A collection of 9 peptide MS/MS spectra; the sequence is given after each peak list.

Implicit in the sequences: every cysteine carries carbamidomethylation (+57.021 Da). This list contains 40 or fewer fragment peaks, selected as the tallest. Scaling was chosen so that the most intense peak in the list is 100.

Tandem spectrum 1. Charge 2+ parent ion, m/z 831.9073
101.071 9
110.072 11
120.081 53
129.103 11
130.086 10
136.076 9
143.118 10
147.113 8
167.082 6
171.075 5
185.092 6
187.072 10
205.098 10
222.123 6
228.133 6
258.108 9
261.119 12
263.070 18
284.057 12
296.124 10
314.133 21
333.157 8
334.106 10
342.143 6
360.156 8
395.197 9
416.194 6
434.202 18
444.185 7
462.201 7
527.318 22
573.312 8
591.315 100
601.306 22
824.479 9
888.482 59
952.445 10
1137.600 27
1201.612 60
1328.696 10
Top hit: AGFGEPSEPSIPVM[Oxidation]TK
Estimated confidence: probable, 90%
Precursor mass error: +1.8 ppm
Source protein: Titin isoform X1 (ttn.1, A0AC58GHJ4)
Assigned peaks:
101.071 9 a2
110.072 11 n/a
120.081 53 imm F
129.103 11 y1-H2O
130.086 10 y1-NH3
136.076 9 n/a
143.118 10 n/a
147.113 8 y1
167.082 6 internal-PS-H2O
171.075 5 n/a
185.092 6 internal-PS
187.072 10 internal-GE
205.098 10 internal-GF
222.123 6 n/a
228.133 6 n/a
258.108 9 n/a
261.119 12 n/a
263.070 18 n/a
284.057 12 n/a
296.124 10 internal-EPS-H2O
314.133 21 internal-EPS
333.157 8 b4
334.106 10 n/a
342.143 6 n/a
360.156 8 n/a
395.197 9 y3
416.194 6 n/a
434.202 18 a5
444.185 7 b5-H2O
462.201 7 b5
527.318 22 y5-CH4SO
573.312 8 y5-H2O
591.315 100 y5
601.306 22 y11++
824.479 9 n/a
888.482 59 y8
952.445 10 n/a
1137.600 27 n/a
1201.612 60 y11
1328.696 10 n/a

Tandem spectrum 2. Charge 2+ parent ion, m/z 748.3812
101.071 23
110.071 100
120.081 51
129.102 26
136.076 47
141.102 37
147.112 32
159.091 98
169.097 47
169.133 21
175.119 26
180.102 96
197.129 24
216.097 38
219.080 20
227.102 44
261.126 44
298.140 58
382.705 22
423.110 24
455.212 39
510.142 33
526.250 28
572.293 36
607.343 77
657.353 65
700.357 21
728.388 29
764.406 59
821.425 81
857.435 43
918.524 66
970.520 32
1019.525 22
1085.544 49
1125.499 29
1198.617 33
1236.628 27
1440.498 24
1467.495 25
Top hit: APELDIEAPEGNIK
Estimated confidence: probable, 90%
Precursor mass error: -5.8 ppm
Source protein: AHNAK nucleoprotein (ahnak, F1QZ50)
Assigned peaks:
101.071 23 n/a
110.071 100 n/a
120.081 51 n/a
129.102 26 y1-H2O
136.076 47 n/a
141.102 37 a2
147.112 32 y1
159.091 98 n/a
169.097 47 b2
169.133 21 n/a
175.119 26 n/a
180.102 96 n/a
197.129 24 n/a
216.097 38 n/a
219.080 20 n/a
227.102 44 n/a
261.126 44 n/a
298.140 58 b3
382.705 22 n/a
423.110 24 n/a
455.212 39 internal-PELD
510.142 33 n/a
526.250 28 b5
572.293 36 n/a
607.343 77 n/a
657.353 65 y6
700.357 21 n/a
728.388 29 y7
764.406 59 n/a
821.425 81 n/a
857.435 43 y8
918.524 66 n/a
970.520 32 y9
1019.525 22 n/a
1085.544 49 y10
1125.499 29 n/a
1198.617 33 y11
1236.628 27 n/a
1440.498 24 n/a
1467.495 25 n/a

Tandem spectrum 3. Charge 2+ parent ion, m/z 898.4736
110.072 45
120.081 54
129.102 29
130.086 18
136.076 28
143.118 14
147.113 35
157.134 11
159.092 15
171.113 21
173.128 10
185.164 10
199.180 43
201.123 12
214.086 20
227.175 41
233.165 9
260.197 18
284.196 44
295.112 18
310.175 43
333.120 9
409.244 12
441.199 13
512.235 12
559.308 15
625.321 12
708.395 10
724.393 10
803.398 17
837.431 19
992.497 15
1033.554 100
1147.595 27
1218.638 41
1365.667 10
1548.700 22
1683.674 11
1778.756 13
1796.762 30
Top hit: GLLFM[Oxidation]ANPVEDALVYK
Estimated confidence: probable, 90%
Precursor mass error: +5.6 ppm
Source protein: Integrin alpha-7 isoform X1 (itga7, A0AC58GRA4)
Assigned peaks:
110.072 45 n/a
120.081 54 imm F
129.102 29 y1-H2O
130.086 18 y1-NH3
136.076 28 imm Y
143.118 14 a2
147.113 35 y1
157.134 11 n/a
159.092 15 n/a
171.113 21 b2
173.128 10 n/a
185.164 10 n/a
199.180 43 internal-LL-CO
201.123 12 n/a
214.086 20 n/a
227.175 41 internal-LL
233.165 9 n/a
260.197 18 n/a
284.196 44 b3
295.112 18 internal-FM[Oxidation]
310.175 43 y2
333.120 9 internal-M[Oxidation]AN
409.244 12 y3
441.199 13 internal-PVED
512.235 12 internal-PVEDA
559.308 15 n/a
625.321 12 internal-PVEDAL
708.395 10 y6
724.393 10 n/a
803.398 17 n/a
837.431 19 y7
992.497 15 n/a
1033.554 100 y9
1147.595 27 y10
1218.638 41 y11
1365.667 10 y12
1548.700 22 n/a
1683.674 11 n/a
1778.756 13 n/a
1796.762 30 n/a

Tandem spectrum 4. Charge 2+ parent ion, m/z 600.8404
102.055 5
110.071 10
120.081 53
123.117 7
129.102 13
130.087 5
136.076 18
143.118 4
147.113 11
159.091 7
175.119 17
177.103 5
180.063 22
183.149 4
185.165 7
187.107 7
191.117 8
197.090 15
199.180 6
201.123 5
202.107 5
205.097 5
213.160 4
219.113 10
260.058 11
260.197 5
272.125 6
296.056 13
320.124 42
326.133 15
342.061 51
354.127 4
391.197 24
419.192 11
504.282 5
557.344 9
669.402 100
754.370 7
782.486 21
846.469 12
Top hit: FGDVIPLNGLR
Estimated confidence: secure, 99%
Precursor mass error: -0.0 ppm
Source protein: Cyp2j30 protein (cyp2n13, Q5U3D5)
Assigned peaks:
102.055 5 n/a
110.071 10 n/a
120.081 53 imm F
123.117 7 n/a
129.102 13 n/a
130.087 5 n/a
136.076 18 n/a
143.118 4 n/a
147.113 11 n/a
159.091 7 n/a
175.119 17 y1
177.103 5 a2
180.063 22 n/a
183.149 4 n/a
185.165 7 internal-VI-CO
187.107 7 n/a
191.117 8 n/a
197.090 15 n/a
199.180 6 n/a
201.123 5 n/a
202.107 5 n/a
205.097 5 b2
213.160 4 internal-VI
219.113 10 n/a
260.058 11 n/a
260.197 5 n/a
272.125 6 internal-GDV
296.056 13 n/a
320.124 42 b3
326.133 15 n/a
342.061 51 n/a
354.127 4 n/a
391.197 24 a4
419.192 11 b4
504.282 5 n/a
557.344 9 n/a
669.402 100 y6
754.370 7 n/a
782.486 21 y7
846.469 12 n/a

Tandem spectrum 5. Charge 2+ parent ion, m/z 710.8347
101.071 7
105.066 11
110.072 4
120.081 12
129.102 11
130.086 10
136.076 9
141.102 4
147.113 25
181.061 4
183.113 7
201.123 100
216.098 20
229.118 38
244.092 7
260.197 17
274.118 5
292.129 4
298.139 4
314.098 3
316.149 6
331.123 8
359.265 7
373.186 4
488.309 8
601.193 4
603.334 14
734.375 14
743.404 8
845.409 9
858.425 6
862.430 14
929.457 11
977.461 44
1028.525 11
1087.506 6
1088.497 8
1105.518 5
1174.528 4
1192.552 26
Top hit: DLSQDQMDEVLK
Estimated confidence: secure, 99%
Precursor mass error: -0.2 ppm
Source protein: Sodium/potassium-transporting ATPase subunit alpha (atp1a3a, Q6P271)
Assigned peaks:
101.071 7 imm Q
105.066 11 n/a
110.072 4 n/a
120.081 12 n/a
129.102 11 y1-H2O
130.086 10 y1-NH3
136.076 9 n/a
141.102 4 n/a
147.113 25 y1
181.061 4 n/a
183.113 7 n/a
201.123 100 a2
216.098 20 internal-SQ
229.118 38 b2
244.092 7 internal-QD
260.197 17 y2
274.118 5 n/a
292.129 4 n/a
298.139 4 b3-H2O
314.098 3 n/a
316.149 6 b3
331.123 8 internal-SQD
359.265 7 y3
373.186 4 n/a
488.309 8 y4
601.193 4 n/a
603.334 14 y5
734.375 14 y6
743.404 8 n/a
845.409 9 y7-NH3
858.425 6 n/a
862.430 14 y7
929.457 11 n/a
977.461 44 y8
1028.525 11 n/a
1087.506 6 y9-H2O
1088.497 8 y9-NH3
1105.518 5 y9
1174.528 4 n/a
1192.552 26 y10

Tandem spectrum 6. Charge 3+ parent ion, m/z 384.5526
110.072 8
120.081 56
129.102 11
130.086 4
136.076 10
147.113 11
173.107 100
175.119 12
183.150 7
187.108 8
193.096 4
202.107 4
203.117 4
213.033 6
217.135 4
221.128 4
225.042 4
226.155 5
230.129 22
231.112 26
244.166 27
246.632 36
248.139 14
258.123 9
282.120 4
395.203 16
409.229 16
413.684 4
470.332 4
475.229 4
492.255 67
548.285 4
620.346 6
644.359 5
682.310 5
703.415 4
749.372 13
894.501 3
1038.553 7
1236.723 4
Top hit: LGSHITGEIPK
Estimated confidence: probable, 90%
Precursor mass error: +1.2 ppm
Source protein: Exportin-1 (xpo1a, A0AC58FXK8)
Assigned peaks:
110.072 8 imm H
120.081 56 n/a
129.102 11 y1-H2O
130.086 4 y1-NH3
136.076 10 n/a
147.113 11 y1
173.107 100 n/a
175.119 12 n/a
183.150 7 n/a
187.108 8 n/a
193.096 4 n/a
202.107 4 n/a
203.117 4 n/a
213.033 6 n/a
217.135 4 n/a
221.128 4 n/a
225.042 4 n/a
226.155 5 y2-H2O
230.129 22 n/a
231.112 26 n/a
244.166 27 y2
246.632 36 n/a
248.139 14 n/a
258.123 9 n/a
282.120 4 n/a
395.203 16 b4
409.229 16 n/a
413.684 4 n/a
470.332 4 n/a
475.229 4 n/a
492.255 67 n/a
548.285 4 n/a
620.346 6 n/a
644.359 5 y6
682.310 5 n/a
703.415 4 n/a
749.372 13 n/a
894.501 3 y8
1038.553 7 y10
1236.723 4 n/a

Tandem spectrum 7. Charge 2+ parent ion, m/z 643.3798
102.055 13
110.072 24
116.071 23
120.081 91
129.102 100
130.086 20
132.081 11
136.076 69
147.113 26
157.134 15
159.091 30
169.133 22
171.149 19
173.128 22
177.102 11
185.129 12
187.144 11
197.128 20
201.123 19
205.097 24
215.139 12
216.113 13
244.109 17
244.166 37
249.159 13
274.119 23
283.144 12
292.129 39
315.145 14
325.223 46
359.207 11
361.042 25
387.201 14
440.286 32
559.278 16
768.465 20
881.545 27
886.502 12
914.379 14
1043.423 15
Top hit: FGSLLSIQPVKP
Estimated confidence: secure, 99%
Precursor mass error: +0.7 ppm
Source protein: Serine/threonine-protein phosphatase 2A activator (ptpa, A2CF49)
Assigned peaks:
102.055 13 n/a
110.072 24 n/a
116.071 23 y1
120.081 91 imm F
129.102 100 n/a
130.086 20 n/a
132.081 11 n/a
136.076 69 n/a
147.113 26 n/a
157.134 15 n/a
159.091 30 n/a
169.133 22 n/a
171.149 19 n/a
173.128 22 n/a
177.102 11 a2
185.129 12 n/a
187.144 11 n/a
197.128 20 n/a
201.123 19 n/a
205.097 24 b2
215.139 12 n/a
216.113 13 n/a
244.109 17 n/a
244.166 37 y2
249.159 13 n/a
274.119 23 b3-H2O
283.144 12 n/a
292.129 39 b3
315.145 14 n/a
325.223 46 y3-H2O
359.207 11 n/a
361.042 25 n/a
387.201 14 b4-H2O
440.286 32 y4
559.278 16 n/a
768.465 20 y7
881.545 27 y8
886.502 12 n/a
914.379 14 n/a
1043.423 15 n/a

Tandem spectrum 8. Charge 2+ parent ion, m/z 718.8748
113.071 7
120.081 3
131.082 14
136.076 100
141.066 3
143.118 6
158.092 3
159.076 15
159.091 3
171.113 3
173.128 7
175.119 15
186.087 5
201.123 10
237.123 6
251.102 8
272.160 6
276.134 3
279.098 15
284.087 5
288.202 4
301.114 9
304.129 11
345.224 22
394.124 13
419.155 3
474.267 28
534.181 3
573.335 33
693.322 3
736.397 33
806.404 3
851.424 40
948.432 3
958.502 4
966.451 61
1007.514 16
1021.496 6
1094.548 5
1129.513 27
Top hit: SLAASPSVYDSLAR
Estimated confidence: probable, 90%
Precursor mass error: +3.0 ppm
Source protein: DNA replication licensing factor MCM5 (mcm5, Q6NV07)
Assigned peaks:
113.071 7 n/a
120.081 3 n/a
131.082 14 n/a
136.076 100 imm Y
141.066 3 n/a
143.118 6 n/a
158.092 3 y1-NH3
159.076 15 n/a
159.091 3 n/a
171.113 3 n/a
173.128 7 a2
175.119 15 y1
186.087 5 n/a
201.123 10 b2
237.123 6 n/a
251.102 8 n/a
272.160 6 b3
276.134 3 n/a
279.098 15 n/a
284.087 5 n/a
288.202 4 n/a
301.114 9 n/a
304.129 11 n/a
345.224 22 n/a
394.124 13 n/a
419.155 3 n/a
474.267 28 n/a
534.181 3 n/a
573.335 33 n/a
693.322 3 n/a
736.397 33 n/a
806.404 3 y7-NH3
851.424 40 n/a
948.432 3 n/a
958.502 4 n/a
966.451 61 n/a
1007.514 16 y9
1021.496 6 n/a
1094.548 5 y10
1129.513 27 n/a

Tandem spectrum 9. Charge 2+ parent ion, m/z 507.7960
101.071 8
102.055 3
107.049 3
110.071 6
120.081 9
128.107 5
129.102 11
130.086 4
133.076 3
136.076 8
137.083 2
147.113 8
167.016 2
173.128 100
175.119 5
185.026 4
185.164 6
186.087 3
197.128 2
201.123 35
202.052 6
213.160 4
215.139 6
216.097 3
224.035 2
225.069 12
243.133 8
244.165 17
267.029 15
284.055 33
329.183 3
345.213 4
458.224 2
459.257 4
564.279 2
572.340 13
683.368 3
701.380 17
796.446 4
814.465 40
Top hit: TVLEINTPK
Estimated confidence: secure, 99%
Precursor mass error: +1.7 ppm
Source protein: Collagen, type XI, alpha 1a isoform X1 (col11a1a, A0A8M2BA28)
Assigned peaks:
101.071 8 n/a
102.055 3 imm E
107.049 3 n/a
110.071 6 n/a
120.081 9 n/a
128.107 5 n/a
129.102 11 y1-H2O
130.086 4 y1-NH3
133.076 3 n/a
136.076 8 n/a
137.083 2 n/a
147.113 8 y1
167.016 2 n/a
173.128 100 a2
175.119 5 n/a
185.026 4 n/a
185.164 6 internal-VL-CO
186.087 3 n/a
197.128 2 n/a
201.123 35 b2
202.052 6 n/a
213.160 4 internal-VL
215.139 6 internal-LE-CO
216.097 3 internal-NT
224.035 2 n/a
225.069 12 n/a
243.133 8 internal-LE
244.165 17 y2
267.029 15 n/a
284.055 33 n/a
329.183 3 internal-INT
345.213 4 y3
458.224 2 internal-EINT
459.257 4 y4
564.279 2 n/a
572.340 13 y5
683.368 3 y6-H2O
701.380 17 y6
796.446 4 n/a
814.465 40 y7

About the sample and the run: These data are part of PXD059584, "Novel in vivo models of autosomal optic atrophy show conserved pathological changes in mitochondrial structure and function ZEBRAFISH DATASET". The specimen is from Danio rerio. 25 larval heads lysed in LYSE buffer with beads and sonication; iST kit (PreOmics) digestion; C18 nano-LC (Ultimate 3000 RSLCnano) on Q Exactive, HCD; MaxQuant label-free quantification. Proteins were subjected to digestion with trypsin. The experiment used Q Exactive as its mass spectrometer. Fragment peaks have been charge-reduced to 1+ wherever their charge could be determined.